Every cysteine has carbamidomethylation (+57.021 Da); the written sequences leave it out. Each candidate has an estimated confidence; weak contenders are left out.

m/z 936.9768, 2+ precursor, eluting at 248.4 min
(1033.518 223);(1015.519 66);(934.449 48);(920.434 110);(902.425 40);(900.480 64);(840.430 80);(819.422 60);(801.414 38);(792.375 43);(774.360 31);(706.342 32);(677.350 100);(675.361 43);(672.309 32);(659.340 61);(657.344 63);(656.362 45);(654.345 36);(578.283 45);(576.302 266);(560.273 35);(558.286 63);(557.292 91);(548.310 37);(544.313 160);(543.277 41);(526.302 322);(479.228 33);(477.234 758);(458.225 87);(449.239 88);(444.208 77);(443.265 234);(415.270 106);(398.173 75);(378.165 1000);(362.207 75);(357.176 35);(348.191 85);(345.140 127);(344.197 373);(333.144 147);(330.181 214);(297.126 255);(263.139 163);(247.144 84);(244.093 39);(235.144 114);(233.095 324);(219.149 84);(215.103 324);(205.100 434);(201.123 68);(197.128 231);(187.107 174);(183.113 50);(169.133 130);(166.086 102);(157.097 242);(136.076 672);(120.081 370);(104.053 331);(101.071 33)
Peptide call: DVYVVTDQIPVFVTMF
Estimated probability: 99%
Alternative assignments: none close
Modified residues: none
Chemical formula: C89H133N17O25S
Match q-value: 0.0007
Protein match: Transmembrane glycoprotein NMB (GPNMB, Q14956)
Residues: 228-243
Taxon: Homo sapiens
Labelled peaks: 101.07 is imm Q | 104.05 is imm M | 120.08 is imm F | 136.08 is imm Y | 166.09 is y1 | 169.13 is internal PV-CO | 183.11 is internal VT-H2O | 187.11 is a2 | 197.13 is internal PV | 201.12 is internal VT | 205.10 is internal TM-CO | 215.10 is b2 | 219.15 is internal VF-CO | 233.10 is internal TM | 235.14 is internal VY-CO | 244.09 is internal DQ | 247.14 is internal VF | 263.14 is internal VY | 297.13 is y2 | 330.18 is internal FVT-H2O | 344.20 is internal PVF | 345.14 is internal TDQ | 348.19 is internal FVT | 357.18 is internal DQI | 362.21 is internal VYV | 378.17 is b3 | 398.17 is y3 | 443.27 is internal PVFV | 444.21 is internal VTDQ | 449.24 is a4 | 458.23 is internal TDQI | 477.23 is b4 | 479.23 is y4-H2O | 544.31 is internal PVFVT | 548.31 is a5 | 558.29 is b5-H2O | 576.30 is b5 | 659.34 is b6-H2O | 677.35 is b6 | 774.36 is b7-H2O | 792.38 is b7 | 840.43 is y7 | 902.43 is b8-H2O | 920.43 is b8 | 1033.52 is b9

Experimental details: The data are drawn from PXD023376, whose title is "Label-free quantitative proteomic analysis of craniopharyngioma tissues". Taxonomy: Homo sapiens. Recorded for this sample: material: tumor tissue; clinical group: papillary craniopharyngioma. Proteins were proteolysed with trypsin. The instrument was Q Exactive Plus, and the fragmentation method was HCD.